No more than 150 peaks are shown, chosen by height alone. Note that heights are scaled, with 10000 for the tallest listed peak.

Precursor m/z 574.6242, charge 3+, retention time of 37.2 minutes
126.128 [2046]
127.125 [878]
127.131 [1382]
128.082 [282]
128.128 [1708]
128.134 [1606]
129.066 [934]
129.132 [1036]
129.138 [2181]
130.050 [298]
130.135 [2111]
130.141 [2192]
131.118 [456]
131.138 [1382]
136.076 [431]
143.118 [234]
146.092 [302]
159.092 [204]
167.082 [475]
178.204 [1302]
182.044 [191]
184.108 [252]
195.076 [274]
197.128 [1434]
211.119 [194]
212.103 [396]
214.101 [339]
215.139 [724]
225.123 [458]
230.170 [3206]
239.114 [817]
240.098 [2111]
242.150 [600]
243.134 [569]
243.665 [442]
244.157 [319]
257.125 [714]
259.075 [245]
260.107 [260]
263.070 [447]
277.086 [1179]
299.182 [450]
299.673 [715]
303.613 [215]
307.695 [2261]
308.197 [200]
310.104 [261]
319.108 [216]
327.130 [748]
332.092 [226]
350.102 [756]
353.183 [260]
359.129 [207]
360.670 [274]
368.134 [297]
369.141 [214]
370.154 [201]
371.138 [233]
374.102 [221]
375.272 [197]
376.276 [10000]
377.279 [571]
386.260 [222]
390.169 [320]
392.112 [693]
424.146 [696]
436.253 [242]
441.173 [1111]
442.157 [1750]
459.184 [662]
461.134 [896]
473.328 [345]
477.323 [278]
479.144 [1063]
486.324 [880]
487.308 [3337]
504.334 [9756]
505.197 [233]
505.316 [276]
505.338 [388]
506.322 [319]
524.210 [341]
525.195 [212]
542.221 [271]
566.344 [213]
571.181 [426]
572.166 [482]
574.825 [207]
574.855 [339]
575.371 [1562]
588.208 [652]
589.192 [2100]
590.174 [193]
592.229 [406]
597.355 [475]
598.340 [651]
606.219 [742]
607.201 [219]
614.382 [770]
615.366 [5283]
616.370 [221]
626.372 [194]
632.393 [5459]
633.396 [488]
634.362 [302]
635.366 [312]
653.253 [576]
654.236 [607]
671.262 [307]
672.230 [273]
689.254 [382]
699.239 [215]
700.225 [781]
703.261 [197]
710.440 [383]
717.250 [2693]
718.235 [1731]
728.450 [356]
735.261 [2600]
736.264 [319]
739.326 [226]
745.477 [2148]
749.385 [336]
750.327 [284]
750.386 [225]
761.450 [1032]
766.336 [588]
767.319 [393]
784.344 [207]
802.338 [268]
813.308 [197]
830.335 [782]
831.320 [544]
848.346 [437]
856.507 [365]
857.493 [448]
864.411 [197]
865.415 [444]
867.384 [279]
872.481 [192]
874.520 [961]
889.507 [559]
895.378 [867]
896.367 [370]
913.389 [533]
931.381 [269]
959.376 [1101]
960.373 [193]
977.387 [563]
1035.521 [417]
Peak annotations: 376.276 y1 +K(+229.16) | 504.334 y2 +Q | 632.393 y3 +Q | 745.477 y4 +I | 874.520 y5 +E | 257.125 b2 +QQ | 459.184 b4 +SD | 606.219 b5 +M(+15.99) | 735.261 b6 +E | 848.346 b7 +L | 977.387 b8 +E | 486.324 y2-H2O | 487.308 y2-NH3 | 244.157 y2-NH3^2 | 614.382 y3-H2O | 615.366 y3-NH3 | 728.450 y4-NH3 | 856.507 y5-H2O | 857.493 y5-NH3 | 239.114 b2-H2O | 240.098 b2-NH3 | 327.130 b3-NH3 | 441.173 b4-H2O | 442.157 b4-NH3 | 542.221 b5-CH4SO | 588.208 b5-H2O | 589.192 b5-NH3 | 671.262 b6-CH4SO | 717.250 b6-H2O | 718.235 b6-NH3 | 784.344 b7-CH4SO | 830.335 b7-H2O | 831.320 b7-NH3 | 913.389 b8-CH4SO | 959.376 b8-H2O | 215.139 internal-EL-CO | 225.123 internal-EL-H2O | 242.150 internal-IQ | 243.134 internal-EL | 259.075 internal-M(+15.99)E-H2O | 263.070 internal-DM(+15.99) | 277.086 internal-M(+15.99)E | 332.092 internal-SDM(+15.99)-H2O | 350.102 internal-SDM(+15.99) | 374.102 internal-DM(+15.99)E-H2O | 390.169 internal-M(+15.99)EL | 392.112 internal-DM(+15.99)E | 479.144 internal-SDM(+15.99)E | 505.197 internal-DM(+15.99)EL | 230.170 cleaved tag | 126.128 tag reporter | 127.125 tag reporter | 127.131 tag reporter | 128.128 tag reporter | 128.134 tag reporter | 129.132 tag reporter | 129.138 tag reporter | 130.135 tag reporter | 130.141 tag reporter | 131.138 tag reporter | 377.279 y1 13C | 505.338 y2 13C | 616.370 y3-NH3 13C | 633.396 y3 13C | 736.264 b6 13C | 960.373 b8-H2O 13C
Best candidate: QQSDM(+15.99)ELEIQQK(+229.16) (confidence 99%)
Mods: oxidation on M5 and a TMT 6/10/11-plex tag on K12 | Chemical formula: C68[13C]4H121N18[15N]O27S | Calculated mass: 1720.8505 Da | Error: +0.2 ppm | Intensity explained: 72% | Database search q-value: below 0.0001 | Protein's organism: Mus musculus | Residues whose order the peaks leave open: S3-D4

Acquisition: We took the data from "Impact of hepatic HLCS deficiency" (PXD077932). The biological source of the sample is Mus musculus. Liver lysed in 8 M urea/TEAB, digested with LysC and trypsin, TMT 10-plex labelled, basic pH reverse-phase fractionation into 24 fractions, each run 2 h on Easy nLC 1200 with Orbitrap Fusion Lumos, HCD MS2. Sample conditions: run type: fraction series; material: liver; genotype: Hlcs floxed; time: 24 h fasted; tmt mix: eGFP-injected control and iCre-injected Hlcs liver knockout; fraction: 15. Protease used: trypsin. MS/MS on Orbitrap Fusion Lumos, fragmentation by HCD.